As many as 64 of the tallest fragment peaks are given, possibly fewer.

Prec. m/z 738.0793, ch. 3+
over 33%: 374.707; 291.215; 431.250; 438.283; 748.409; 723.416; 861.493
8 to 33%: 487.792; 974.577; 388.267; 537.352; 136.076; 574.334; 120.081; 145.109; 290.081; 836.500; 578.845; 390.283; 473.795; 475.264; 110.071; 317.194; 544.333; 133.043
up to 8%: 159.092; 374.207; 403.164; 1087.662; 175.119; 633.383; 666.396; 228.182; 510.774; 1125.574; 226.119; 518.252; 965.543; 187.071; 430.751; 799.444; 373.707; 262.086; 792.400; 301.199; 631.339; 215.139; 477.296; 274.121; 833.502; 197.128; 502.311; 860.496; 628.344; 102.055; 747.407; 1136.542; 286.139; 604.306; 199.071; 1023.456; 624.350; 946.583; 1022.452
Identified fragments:
immonium E	102.055
immonium F	120.081
immonium C(cam)	133.043
intact tag	145.109
int. GE	187.071
int. C[Carbamidomethyl]E-CO	262.086
int. IC[Carbamidomethyl]	274.121
int. GEV	286.139
int. C[Carbamidomethyl]E	290.081
y1	291.215
b3++	317.194
b4++	374.707
int. IC[Carbamidomethyl]E	403.164
b5++	431.250
y2	438.283
b6++	487.792
y3	537.352
b7++	544.333
b8++	624.350
b3	633.383
y4	666.396
y5	723.416
b4	748.409
a5	833.502
y6	836.500
b5	861.493
a6	946.583
y7	965.543
b6	974.577
b7	1087.662
y8	1125.574
Top hit: [iTRAQ4plex]-TK[iTRAQ4plex]DDIIIC[Carbamidomethyl]EIGEVFK[iTRAQ4plex] (0.99)
Modifications: an iTRAQ 4-plex tag on the N-terminus, an iTRAQ 4-plex tag on K2, carbamidomethylation on C8 and an iTRAQ 4-plex tag on K15 | Chemical formula: C91[13C]9H166N21[15N]3O29S | Theoretical neutral mass: 2211.2186 Da | Error: -1.2 ppm | Share of listed intensity explained: 73% | Bonds covered: 12 of 14 | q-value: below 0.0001 | Species: Mus musculus | Stretches of unproven order: T1-D3

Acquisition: The sample is from Mus musculus. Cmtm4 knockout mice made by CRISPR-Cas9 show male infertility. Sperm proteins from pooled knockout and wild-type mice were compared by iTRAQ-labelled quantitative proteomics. Experimental condition: material: sperm; itraq mix: Cmtm4 knockout and wild type. Digestion protease: trypsin. The spectra were recorded on Q Exactive.